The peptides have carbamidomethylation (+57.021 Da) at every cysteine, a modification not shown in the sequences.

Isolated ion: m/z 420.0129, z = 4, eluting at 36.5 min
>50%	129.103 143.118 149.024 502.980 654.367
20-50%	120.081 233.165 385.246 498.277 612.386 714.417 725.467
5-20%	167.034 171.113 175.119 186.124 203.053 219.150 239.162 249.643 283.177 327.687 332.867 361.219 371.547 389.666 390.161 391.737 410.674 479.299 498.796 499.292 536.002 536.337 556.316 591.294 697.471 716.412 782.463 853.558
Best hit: AVALRTVAIKGVHSVR
Posterior probability: 99%
Modified residues: none
Monoisotopic mass: 1676.0210 Da
Precursor error: +0.9 ppm
Share of listed intensity explained: 46%
Protein: Fibroblast growth factor 19 (FGF19, O95750)
Protein positions: 84-99
Organism: Homo sapiens
Stretches of unproven order: L4-T6, V7-I9, G11-V12, S14-V15
Ion assignments:
- 143.118: a2
- 171.113: b2
- 175.119: y1
- 186.124: internal KG
- 249.643: y4^2
- 327.687: y6^2
- 361.219: y3
- 385.246: internal TVAI
- 391.737: y7^2
- 479.299: y13^3
- 498.277: y4
- 502.980: y14^3
- 536.002: y15^3
- 536.337: y15^3+i
- 612.386: b6
- 654.367: y6
- 782.463: y7

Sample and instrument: The sample was obtained from Homo sapiens. Peptides were generated by digestion with trypsin. Fragmentation type: HCD.